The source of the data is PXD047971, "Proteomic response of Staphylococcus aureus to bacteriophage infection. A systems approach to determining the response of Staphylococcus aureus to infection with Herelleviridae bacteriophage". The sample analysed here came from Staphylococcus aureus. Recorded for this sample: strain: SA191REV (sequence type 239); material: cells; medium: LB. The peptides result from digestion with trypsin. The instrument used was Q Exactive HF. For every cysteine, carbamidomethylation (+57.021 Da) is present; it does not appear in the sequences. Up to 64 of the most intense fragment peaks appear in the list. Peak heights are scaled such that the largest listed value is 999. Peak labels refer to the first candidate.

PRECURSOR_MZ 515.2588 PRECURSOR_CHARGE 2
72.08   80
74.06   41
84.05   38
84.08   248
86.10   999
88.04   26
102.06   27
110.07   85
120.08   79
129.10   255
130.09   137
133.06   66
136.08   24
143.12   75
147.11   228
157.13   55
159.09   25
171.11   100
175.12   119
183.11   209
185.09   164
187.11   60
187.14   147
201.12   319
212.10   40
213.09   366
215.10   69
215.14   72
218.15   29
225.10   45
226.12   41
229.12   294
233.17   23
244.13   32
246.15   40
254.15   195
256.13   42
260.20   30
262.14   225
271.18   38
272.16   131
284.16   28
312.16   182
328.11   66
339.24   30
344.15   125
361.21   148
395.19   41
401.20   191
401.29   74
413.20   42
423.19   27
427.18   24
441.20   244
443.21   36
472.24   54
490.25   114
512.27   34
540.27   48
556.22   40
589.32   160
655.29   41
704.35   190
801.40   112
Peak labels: 147.11 [y1], 262.14 [y2], 361.21 [y3], 490.25 [y4], 589.32 [y5], 704.35 [y6], 801.40 [y7], 401.20 [y7++], 229.12 [b2], 441.20 [b4], 540.27 [b5], 129.10 [y1-H2O], 130.09 [y1-NH3], 244.13 [y2-H2O], 472.24 [y4-H2O], 423.19 [b4-H2O], 201.12 [a2], 413.20 [a4], 512.27 [a5], 185.09 [int DP-CO], 187.11 [int DV-CO], 213.09 [int DP], 215.10 [int DV], 312.16 [int PDV], 328.11 [int DPD], 344.15 [int DVE], 427.18 [int DPDV], 443.21 [int DVEV], 655.29 [int PDVEVD], 72.08 [Imm-V], 84.05 [Imm-E-H2O], 84.08 [Imm-K-NH3], 86.10 [Imm-L/I], 88.04 [Imm-D], 102.06 [Imm-E]
Best match: IDPDVEVDK, probability 99%
Theoretical neutral mass: 1028.5026 Da | Matched intensity: 73% | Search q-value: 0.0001 | Neutral mass: 1028.503 Da